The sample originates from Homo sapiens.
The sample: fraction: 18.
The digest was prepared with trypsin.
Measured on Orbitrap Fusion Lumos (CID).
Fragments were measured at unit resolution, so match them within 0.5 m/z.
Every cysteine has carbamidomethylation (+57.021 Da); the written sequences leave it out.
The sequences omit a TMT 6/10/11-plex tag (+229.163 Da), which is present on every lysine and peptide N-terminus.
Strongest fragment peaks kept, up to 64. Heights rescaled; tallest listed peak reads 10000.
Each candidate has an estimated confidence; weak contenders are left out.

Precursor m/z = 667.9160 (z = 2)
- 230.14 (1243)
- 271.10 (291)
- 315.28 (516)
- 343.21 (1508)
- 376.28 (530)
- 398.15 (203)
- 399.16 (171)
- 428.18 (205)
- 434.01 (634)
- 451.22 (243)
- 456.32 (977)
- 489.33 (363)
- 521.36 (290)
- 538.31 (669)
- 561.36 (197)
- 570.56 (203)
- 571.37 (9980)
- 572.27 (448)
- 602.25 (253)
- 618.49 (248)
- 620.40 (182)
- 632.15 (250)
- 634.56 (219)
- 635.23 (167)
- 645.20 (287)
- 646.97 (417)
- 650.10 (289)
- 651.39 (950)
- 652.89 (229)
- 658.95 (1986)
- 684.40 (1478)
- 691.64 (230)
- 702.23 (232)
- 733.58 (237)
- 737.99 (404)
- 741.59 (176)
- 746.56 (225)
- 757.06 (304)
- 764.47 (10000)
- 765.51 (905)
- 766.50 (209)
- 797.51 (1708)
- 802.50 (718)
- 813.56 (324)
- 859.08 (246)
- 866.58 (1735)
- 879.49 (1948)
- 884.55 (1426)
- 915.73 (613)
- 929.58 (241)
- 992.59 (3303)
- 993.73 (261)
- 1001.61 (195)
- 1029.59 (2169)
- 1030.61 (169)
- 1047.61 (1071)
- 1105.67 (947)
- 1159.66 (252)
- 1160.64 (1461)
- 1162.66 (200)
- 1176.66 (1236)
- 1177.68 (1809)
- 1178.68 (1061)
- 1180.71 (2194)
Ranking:
1. LLDILSYLR (0.99)
Modifications: only the fixed ones | Intensity explained: 71% | Cleavages seen: 8 of 8 | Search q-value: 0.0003 | Protein: Mitochondrial ribonuclease P catalytic subunit (PRORP, O15091) | Protein positions: 301-309 | Species: Homo sapiens | Stretches of unproven order: none
Explained peaks: y3 (451.22); y4 (538.31); y5 (651.39); y6 (764.47); y7 (879.49); y8 (992.59); b1 (343.21); b2 (456.32); b3 (571.37); b4 (684.40); b5 (797.51); b6 (884.55); b7 (1047.61); b8 (1160.64); y2-NH3 (271.10); y4-NH3 (521.36); y6-H2O (746.56); b6-H2O (866.58); b7-H2O (1029.59); a1 (315.28); parent-H2O++ (658.95); b3 isotope (572.27); y6 isotope (765.51); y8 isotope (993.73)